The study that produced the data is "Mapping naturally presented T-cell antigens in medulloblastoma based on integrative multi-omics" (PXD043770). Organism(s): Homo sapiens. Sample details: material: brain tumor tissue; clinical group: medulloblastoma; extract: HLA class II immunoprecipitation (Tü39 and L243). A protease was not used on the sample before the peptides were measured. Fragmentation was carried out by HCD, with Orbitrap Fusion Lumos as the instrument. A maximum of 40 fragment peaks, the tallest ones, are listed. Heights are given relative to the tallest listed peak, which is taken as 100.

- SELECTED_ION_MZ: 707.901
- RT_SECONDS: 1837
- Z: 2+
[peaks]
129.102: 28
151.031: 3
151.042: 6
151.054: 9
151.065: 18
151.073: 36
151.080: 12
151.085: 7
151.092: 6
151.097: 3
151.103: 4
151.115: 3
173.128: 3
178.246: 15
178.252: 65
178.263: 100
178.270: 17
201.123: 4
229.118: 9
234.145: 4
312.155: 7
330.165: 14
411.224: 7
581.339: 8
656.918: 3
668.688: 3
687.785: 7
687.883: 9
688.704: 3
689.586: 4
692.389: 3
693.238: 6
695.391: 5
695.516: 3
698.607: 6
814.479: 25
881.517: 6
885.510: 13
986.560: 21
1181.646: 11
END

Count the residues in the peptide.
The peptide has 13 residues.

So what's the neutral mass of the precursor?
Subtract 1.00728 from the m/z and multiply the result by 2: 1413.787 Da.

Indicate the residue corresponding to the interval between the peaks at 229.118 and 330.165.
A difference of 101.047 is observed; it matches threonine (T), residue mass 101.048.

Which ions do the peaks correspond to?
y2 +KS = 234.145; y7 = 814.479; y8 +A = 885.510; y9 +T = 986.560; b2 +LD = 229.118; b3 +T = 330.165; b11 = 1181.646; b3-H2O = 312.155; b4-H2O = 411.224; a2 = 201.123; int. PQKNL = 581.339

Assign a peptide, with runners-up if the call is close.
LDTVTAPQKNLKS, 99%

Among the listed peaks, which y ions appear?
y2, y7, y8 and y9.